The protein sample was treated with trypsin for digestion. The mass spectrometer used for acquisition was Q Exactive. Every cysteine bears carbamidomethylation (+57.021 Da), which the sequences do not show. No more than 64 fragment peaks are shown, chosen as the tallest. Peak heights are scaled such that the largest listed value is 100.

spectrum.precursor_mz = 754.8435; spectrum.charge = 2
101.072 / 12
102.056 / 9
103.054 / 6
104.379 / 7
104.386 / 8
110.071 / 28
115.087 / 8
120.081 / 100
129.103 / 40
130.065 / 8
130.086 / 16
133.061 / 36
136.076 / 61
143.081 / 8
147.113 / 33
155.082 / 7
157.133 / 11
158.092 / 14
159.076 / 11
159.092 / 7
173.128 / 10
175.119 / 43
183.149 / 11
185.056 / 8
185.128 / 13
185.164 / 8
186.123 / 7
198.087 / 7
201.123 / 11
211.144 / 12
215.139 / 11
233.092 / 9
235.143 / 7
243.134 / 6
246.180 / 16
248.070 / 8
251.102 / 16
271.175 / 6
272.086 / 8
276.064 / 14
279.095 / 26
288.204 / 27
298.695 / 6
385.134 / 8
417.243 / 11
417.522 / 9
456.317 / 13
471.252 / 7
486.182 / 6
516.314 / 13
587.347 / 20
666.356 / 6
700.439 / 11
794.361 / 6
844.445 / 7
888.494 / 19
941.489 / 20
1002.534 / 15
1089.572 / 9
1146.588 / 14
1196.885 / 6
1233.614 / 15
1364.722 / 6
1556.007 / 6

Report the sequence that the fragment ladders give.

The 2+ precursor at m/z 754.8435 corresponds to a neutral mass of 1507.672 Da.

The y series goes from the C-terminus, and its starting value is water plus a proton (19.018):
y1 175.119: +156.101 = R
y2 288.204: +113.085 = L/I
y3 417.243: +129.039 = E
y4 516.314: +99.071 = V
y5 587.347: +71.033 = A
y6 700.439: +113.092 = L/I
y8 888.494: +188.055 = maybe G + M; order not shown
y9 1002.534: +114.040 = N
y10 1089.572: +87.038 = S
y11 1146.588: +57.016 = G
y12 1233.614: +87.026 = S
Delta mass, final y ion to intact peptide (MH+): 275.07 = maybe C(+57.02) + D; order not shown

What the steps support is [gap 275.07]SGSN[gap 188.055]LAVELR; they leave the rest open. L stands for leucine or isoleucine, which have the same mass.

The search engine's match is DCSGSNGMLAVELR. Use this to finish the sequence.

275.07 = DC[Carbamidomethyl] (calculated 275.058)
188.055 = GM (calculated 188.062)
Peptide mass: 1507.676 Da (calculated).

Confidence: secure
Marked peaks: 102.056 [immonium E], 158.092 [y1-NH3+], 175.119 [y1+], 248.070 [a2+], 271.175 [y2-NH3+], 276.064 [b2+], 288.204 [y2+], 417.243 [y3+], 516.314 [y4+], 587.347 [y5+], 700.439 [y6+], 888.494 [y8+], 1002.534 [y9+], 1089.572 [y10+], 1146.588 [y11+], 1233.614 [y12+]